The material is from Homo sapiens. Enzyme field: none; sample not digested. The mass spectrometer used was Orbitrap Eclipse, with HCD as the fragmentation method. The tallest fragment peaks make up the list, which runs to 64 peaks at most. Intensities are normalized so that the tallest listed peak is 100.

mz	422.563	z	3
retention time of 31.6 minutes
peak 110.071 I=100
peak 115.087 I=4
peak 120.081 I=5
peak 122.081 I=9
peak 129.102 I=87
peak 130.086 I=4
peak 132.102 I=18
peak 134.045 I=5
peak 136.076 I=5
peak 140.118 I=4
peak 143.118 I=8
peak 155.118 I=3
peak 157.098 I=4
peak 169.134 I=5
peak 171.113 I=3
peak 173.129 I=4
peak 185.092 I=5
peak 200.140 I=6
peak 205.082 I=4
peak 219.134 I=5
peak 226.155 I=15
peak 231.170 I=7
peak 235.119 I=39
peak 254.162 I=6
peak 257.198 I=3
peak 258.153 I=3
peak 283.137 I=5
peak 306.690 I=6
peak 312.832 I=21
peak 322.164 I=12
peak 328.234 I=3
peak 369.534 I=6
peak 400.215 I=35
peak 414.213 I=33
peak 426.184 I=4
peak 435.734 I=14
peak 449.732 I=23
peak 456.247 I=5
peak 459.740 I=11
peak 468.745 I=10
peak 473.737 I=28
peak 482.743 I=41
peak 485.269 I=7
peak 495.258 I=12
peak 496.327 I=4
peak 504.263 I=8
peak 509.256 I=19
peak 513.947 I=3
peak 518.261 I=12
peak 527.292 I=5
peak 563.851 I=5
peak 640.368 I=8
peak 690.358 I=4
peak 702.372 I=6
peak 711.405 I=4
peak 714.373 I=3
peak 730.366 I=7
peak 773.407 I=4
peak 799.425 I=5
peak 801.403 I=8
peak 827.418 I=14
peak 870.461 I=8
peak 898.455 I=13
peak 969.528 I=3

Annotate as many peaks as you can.
132.102	y(1)+ +L
231.170	y(2)+ +V
235.119	b(2)+ +HP
827.418	b(7)+
414.213	b(7)++
482.743	b(8)++ +H
518.261	b(9)++ +A
473.737	b(8)-H2O++
509.256	b(9)-H2O++
799.425	a(7)+
143.118	int(AV-CO)
157.098	int(PS-CO)
171.113	int(AV)
185.092	int(PS)
527.292	int(PSVSR)
690.358	int(PSVSRY)
110.071	imm. H
136.076	imm. Y

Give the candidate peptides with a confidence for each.
- HPSVSRYHAVL (secure, 99%)